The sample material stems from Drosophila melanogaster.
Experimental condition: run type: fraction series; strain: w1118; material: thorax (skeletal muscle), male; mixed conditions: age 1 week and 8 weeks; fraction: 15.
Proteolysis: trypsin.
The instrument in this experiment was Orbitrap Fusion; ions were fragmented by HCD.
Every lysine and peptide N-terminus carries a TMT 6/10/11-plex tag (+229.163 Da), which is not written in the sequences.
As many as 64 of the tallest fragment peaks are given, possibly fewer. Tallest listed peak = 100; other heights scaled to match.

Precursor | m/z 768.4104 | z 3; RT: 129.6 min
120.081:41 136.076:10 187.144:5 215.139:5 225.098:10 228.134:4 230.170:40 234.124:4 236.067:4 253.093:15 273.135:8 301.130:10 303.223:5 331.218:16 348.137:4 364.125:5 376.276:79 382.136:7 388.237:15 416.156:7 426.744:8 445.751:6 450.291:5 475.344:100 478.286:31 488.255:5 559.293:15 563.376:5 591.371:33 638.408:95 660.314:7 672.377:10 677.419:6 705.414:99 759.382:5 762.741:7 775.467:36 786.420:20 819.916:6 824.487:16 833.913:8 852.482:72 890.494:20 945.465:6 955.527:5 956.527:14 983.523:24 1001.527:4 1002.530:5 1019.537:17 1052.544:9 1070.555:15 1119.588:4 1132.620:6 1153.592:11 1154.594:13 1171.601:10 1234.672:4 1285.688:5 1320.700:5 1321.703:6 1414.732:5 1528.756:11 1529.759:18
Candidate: TFLNFMSTLEDHYVK (confident)
Modifications: only the fixed ones; Formula: C101[13C]8H165N21[15N]2O29S; Calculated monoisotopic mass: 2302.2073 Da; Explained intensity: 88%; Bonds covered: 14 of 14; Order not fixed by the main ion series: none
Ions assigned:
120.081 41 imm(F)
136.076 10 imm(Y)
187.144 5 TL-CO internal
215.139 5 TL internal
225.098 10 DH-CO internal
228.134 4 LN internal
230.170 40 cleaved tag
234.124 4 unassigned
236.067 4 unassigned
253.093 15 DH internal
273.135 8 HY-CO internal
301.130 10 HY internal
303.223 5 a1
331.218 16 b1
348.137 4 unassigned
364.125 5 EDH-H2O internal
376.276 79 y1
382.136 7 EDH internal
388.237 15 y4++
416.156 7 DHY internal
426.744 8 unassigned
445.751 6 y5++
450.291 5 a2
475.344 100 y2
478.286 31 b2
488.255 5 unassigned
559.293 15 unassigned
563.376 5 a3
591.371 33 b3
638.408 95 y3
660.314 7 unassigned
672.377 10 unassigned
677.419 6 a4
705.414 99 b4
759.382 5 unassigned
762.741 7 precursor-NH3+++
775.467 36 y4
786.420 20 unassigned
819.916 6 unassigned
824.487 16 a5
833.913 8 unassigned
852.482 72 b5
890.494 20 y5
945.465 6 unassigned
955.527 5 a6
956.527 14 unassigned
983.523 24 b6
1001.527 4 y6-H2O
1002.530 5 y6-H2O isotope
1019.537 17 y6
1052.544 9 b7-H2O
1070.555 15 b7
1119.588 4 unassigned
1132.620 6 y7
1153.592 11 b8-H2O
1154.594 13 b8-H2O isotope
1171.601 10 b8
1234.672 4 unassigned
1285.688 5 unassigned
1320.700 5 y9
1321.703 6 y9 isotope
1414.732 5 unassigned
1528.756 11 b11
1529.759 18 b11 isotope